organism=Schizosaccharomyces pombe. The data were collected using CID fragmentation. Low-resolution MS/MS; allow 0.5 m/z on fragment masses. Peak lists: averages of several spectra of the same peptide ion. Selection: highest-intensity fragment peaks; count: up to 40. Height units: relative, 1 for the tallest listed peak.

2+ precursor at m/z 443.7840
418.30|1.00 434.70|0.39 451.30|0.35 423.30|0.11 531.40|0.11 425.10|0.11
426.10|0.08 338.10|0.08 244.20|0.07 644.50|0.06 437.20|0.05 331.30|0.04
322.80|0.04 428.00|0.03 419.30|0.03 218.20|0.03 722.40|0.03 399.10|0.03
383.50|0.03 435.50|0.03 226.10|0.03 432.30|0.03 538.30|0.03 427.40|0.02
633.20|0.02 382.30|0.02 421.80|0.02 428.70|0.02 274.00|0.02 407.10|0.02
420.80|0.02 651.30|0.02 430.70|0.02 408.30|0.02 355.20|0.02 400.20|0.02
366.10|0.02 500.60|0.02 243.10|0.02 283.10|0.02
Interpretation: ELLISLAK (very high, 99%)
Modifications: none
Calculated monoisotopic mass: 885.5535 Da
Share of listed intensity explained: 68%
From protein: Clathrin light chain (clc1, Q9USP6)
Order not shown by the fragments: E1-L2, A7-K8
Marked peaks: y2 at 218.20, y6++ at 322.80, y3 at 331.30, y4 at 418.30, y4 isotope at 419.30, parent-H2O++ at 434.70, b4-H2O at 451.30, y5 at 531.40, b5-H2O at 538.30, y6 at 644.50, b7-H2O at 722.40